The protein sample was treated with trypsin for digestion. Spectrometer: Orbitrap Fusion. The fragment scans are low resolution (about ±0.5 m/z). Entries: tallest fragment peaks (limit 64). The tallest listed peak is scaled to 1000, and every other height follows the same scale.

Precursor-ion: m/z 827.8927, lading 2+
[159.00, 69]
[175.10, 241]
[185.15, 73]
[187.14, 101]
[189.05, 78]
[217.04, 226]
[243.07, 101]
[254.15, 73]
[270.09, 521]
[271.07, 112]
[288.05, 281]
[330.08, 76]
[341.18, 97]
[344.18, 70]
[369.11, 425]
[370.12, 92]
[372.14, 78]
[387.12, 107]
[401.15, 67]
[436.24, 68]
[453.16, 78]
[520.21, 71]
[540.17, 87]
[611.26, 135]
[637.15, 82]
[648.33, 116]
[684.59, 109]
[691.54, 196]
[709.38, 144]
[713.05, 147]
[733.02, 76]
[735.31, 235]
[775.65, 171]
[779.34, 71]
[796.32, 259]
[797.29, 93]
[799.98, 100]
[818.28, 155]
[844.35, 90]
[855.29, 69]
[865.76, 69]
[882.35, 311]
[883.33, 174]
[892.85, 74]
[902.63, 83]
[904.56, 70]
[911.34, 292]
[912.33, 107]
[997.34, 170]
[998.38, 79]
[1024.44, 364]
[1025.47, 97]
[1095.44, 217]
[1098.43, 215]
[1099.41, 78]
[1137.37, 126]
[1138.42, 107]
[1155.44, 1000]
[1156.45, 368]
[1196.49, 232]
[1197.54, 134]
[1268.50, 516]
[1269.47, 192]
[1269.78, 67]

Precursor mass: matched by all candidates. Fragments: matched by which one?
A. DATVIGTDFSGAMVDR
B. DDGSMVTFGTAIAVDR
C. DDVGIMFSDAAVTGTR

Answer: A
The b and y ions that match come to 13 for A, 4 for B and 8 for C.

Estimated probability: 99%
Peak assignments:
mz,ion
159.00,a2
175.10,y1
187.14,b2
270.09,b3-H2O
288.05,b3
369.11,b4-H2O
370.12,b4-H2O isotope
372.14,y3-NH3
387.12,b4
520.21,y4
648.33,y6
735.31,y7
882.35,y8
883.33,y8 isotope
997.34,y9
998.38,y9 isotope
1098.43,y10
1099.41,y10 isotope
1155.44,y11
1156.45,y11 isotope
1268.50,y12
1269.47,y12 isotope